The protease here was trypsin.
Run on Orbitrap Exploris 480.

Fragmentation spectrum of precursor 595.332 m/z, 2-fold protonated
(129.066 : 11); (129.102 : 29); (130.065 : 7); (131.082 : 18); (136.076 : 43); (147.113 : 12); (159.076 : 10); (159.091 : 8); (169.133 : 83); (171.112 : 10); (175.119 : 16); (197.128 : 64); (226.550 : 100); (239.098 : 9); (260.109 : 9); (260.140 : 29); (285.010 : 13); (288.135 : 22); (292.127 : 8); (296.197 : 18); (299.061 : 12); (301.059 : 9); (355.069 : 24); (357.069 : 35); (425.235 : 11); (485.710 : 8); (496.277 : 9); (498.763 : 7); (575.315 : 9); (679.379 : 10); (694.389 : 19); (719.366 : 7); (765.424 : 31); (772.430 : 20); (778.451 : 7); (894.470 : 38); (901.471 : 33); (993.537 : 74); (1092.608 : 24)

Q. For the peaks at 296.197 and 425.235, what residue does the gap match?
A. The observed gap, 129.038, agrees with the residue mass of glutamate (E), 129.043.

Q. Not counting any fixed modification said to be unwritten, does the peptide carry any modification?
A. No modifications to list.

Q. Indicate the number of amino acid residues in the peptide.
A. 11 residues.

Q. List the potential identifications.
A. PVVEAVGIYSR [almost certain]

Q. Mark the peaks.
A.
* 169.133 = a2+
* 993.537 = y9+
* 197.128 = b2+
* 136.076 = Y immonium
* 894.470 = y8+
* 765.424 = y7+
* 1092.608 = y10+
* 694.389 = y6+
* 296.197 = b3+
* 175.119 = y1+
* 425.235 = b4+
* 171.112 = internal AV
* 496.277 = b5+

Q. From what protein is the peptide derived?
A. Beta-glucuronidase C-terminal domain-containing protein (FOMPIDRAFT_115130, S8FN45, Fomitopsis schrenkii), residues 214 to 224.

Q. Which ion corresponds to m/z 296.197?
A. m/z 296.197 is labelled b3+, which refers to the first 3 residues (PVV), charge 1+.

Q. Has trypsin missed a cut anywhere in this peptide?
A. Missed sites: 0.

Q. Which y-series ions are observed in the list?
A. y1, y6, y7, y8, y9 and y10.